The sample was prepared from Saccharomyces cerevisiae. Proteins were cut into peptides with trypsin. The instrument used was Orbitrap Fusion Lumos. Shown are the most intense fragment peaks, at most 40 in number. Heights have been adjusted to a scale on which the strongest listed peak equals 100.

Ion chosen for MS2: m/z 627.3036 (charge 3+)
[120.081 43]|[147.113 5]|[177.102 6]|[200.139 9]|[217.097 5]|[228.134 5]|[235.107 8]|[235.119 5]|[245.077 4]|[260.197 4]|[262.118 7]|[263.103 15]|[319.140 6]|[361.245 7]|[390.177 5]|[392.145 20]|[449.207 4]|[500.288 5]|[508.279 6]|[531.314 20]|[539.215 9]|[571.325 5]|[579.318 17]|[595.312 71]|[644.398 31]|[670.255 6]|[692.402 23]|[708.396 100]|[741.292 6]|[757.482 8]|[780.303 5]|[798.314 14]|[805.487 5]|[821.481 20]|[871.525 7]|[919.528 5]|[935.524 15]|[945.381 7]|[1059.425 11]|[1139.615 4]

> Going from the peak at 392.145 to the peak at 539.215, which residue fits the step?
The two peaks differ by 147.070; this matches phenylalanine (F), residue mass 147.068.

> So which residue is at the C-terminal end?
The residue is lysine (K).

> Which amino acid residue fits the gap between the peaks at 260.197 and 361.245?
They sit 101.048 apart, and that matches threonine (T) (residue mass 101.048).

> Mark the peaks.
147.113 (y1 +K) | 260.197 (y2 +L) | 361.245 (y3 +T) | 508.279 (y4 +M(+15.99)) | 595.312 (y5 +S) | 708.396 (y6 +I) | 821.481 (y7 +I) | 935.524 (y8 +N) | 1139.615 (y10 +GF) | 263.103 (b2 +FD) | 392.145 (b3 +E) | 539.215 (b4 +F) | 670.255 (b5 +M) | 741.292 (b6 +A) | 798.314 (b7 +G) | 945.381 (b8 +F) | 1059.425 (b9 +N) | 531.314 (y5-CH4SO) | 644.398 (y6-CH4SO) | 757.482 (y7-CH4SO) | 871.525 (y8-CH4SO) | 780.303 (b7-H2O) | 235.107 (a2) | 200.139 (internal-NI-CO) | 228.134 (internal-NI) | 245.077 (internal-DE) | 262.118 (internal-FN) | 319.140 (internal-GFN) | 390.177 (internal-AGFN) | 449.207 (internal-ISM(+15.99)T) | 120.081 (immonium F)

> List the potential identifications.
1) FDEFMAGFNIISM(+15.99)TLK: 99%